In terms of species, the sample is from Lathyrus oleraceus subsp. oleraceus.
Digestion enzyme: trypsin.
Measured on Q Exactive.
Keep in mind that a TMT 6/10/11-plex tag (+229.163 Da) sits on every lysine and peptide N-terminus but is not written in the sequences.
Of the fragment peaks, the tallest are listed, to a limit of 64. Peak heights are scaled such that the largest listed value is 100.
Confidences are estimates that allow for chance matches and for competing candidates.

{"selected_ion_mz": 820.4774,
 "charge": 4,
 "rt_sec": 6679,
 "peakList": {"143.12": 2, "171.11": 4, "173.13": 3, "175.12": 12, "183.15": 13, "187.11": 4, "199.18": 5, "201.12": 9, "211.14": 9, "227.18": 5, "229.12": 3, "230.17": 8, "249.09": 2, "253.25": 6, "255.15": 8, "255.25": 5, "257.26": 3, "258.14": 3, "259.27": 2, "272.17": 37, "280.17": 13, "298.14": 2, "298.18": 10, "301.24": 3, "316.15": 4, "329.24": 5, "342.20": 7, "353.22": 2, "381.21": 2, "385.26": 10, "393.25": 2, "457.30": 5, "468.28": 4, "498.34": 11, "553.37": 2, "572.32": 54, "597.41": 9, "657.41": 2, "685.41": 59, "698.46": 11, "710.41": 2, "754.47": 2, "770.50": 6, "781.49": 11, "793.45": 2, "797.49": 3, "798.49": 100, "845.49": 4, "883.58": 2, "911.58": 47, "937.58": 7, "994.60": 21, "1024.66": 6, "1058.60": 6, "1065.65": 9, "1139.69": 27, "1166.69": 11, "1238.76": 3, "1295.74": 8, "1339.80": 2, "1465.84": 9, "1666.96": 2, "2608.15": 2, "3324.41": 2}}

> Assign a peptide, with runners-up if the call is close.
VQDLLLLDVTPLSLGLETAGGVM[+15.9949]TVLIPR (0.99)

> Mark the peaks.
{"175.12": "y1", "272.17": "y2", "385.26": "y3", "498.34": "y4", "597.41": "y5", "698.46": "y6", "845.49": "y7", "1058.60": "y10", "329.24": "b1", "457.30": "b2", "572.32": "b3", "685.41": "b4", "798.49": "b5", "911.58": "b6", "1024.66": "b7", "1139.69": "b8", "1238.76": "b9", "1339.80": "b10", "255.15": "y2-NH3", "781.49": "y7-CH4SO", "937.58": "y9-CH4SO", "994.60": "y10-CH4SO", "1065.65": "y11-CH4SO", "1166.69": "y12-CH4SO", "1295.74": "y13-CH4SO", "1465.84": "y15-CH4SO", "301.24": "a1", "657.41": "a4", "770.50": "a5", "883.58": "a6", "143.12": "internal LG-CO", "171.11": "internal LG", "173.13": "internal VT-CO", "183.15": "internal PL-CO", "199.18": "internal LL-CO", "201.12": "internal VT", "211.14": "internal PL", "227.18": "internal LL", "229.12": "internal DL", "249.09": "internal M[+15.9949]T", "258.14": "internal SLG", "280.17": "internal VTP-H2O", "298.14": "internal DVT-H2O", "298.18": "internal VTP", "316.15": "internal DVT", "342.20": "internal DLL", "468.28": "internal PLSLG", "230.17": "tag ion"}

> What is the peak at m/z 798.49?
The peak at m/z 798.49 is assigned to b5, which represents the first 5 residues (VQDLL), charge 1+.

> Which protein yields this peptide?
Heat shock cognate 70 kDa protein 2 (KIW84_075943, A0A9D4VXS2, Pisum sativum), residues 394 to 422 (shared; other genes: 2).

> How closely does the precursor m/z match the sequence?
Taking 820.4766 as the calculated m/z, the error equals +0.9 ppm.